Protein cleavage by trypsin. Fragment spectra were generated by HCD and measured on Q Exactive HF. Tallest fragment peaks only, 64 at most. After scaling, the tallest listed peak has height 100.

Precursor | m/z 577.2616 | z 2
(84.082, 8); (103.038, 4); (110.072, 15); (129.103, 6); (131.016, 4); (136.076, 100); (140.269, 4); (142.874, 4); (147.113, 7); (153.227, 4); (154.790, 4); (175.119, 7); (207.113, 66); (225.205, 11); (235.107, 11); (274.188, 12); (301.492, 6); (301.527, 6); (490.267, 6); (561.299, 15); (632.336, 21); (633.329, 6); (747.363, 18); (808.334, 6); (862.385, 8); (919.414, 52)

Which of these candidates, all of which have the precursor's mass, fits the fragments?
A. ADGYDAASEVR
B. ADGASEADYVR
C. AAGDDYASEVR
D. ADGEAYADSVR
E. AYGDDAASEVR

Option E. b and y ions that find a matching peak: 6 for A, 2 for B, 4 for C, 2 for D and 9 for E.

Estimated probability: 0.99
Annotation: 175.119 = y(1), 274.188 = y(2), 490.267 = y(4), 561.299 = y(5), 632.336 = y(6), 747.363 = y(7), 862.385 = y(8), 919.414 = y(9), 235.107 = b(2), 207.113 = a(2), 136.076 = Y immonium